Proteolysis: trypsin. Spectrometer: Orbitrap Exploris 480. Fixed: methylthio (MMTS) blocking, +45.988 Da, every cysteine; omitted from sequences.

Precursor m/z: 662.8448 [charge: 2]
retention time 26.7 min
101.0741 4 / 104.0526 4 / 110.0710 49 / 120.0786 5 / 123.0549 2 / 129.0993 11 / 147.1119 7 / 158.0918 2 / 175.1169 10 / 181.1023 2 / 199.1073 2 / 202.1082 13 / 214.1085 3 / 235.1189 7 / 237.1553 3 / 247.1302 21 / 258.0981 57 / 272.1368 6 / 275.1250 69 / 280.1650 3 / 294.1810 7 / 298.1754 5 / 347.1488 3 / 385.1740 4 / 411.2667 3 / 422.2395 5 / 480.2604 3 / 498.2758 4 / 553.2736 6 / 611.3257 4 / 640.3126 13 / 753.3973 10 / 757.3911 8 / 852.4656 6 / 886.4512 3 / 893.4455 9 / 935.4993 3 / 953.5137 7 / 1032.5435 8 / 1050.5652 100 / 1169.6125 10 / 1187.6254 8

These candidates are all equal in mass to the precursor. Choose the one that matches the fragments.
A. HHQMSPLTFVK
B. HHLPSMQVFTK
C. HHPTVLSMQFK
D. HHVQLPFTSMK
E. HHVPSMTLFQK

Answer: C
Looking at matched b and y ions, we get 4 for A, 5 for B, 10 for C, 4 for D and 5 for E.

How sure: almost certain, 99%
Ion assignments: 147.1119 y1, 294.1810 y2, 422.2395 y3, 640.3126 y5, 753.3973 y6, 852.4656 y7, 953.5137 y8, 1050.5652 y9, 1187.6254 y10, 275.1250 b2, 935.4993 y8-H2O, 1169.6125 y10-H2O, 247.1302 a2, 199.1073 internal PT, 235.1189 internal HP, 280.1650 internal PTV-H2O, 298.1754 internal PTV, 104.0526 imm M, 110.0710 imm H, 120.0786 imm F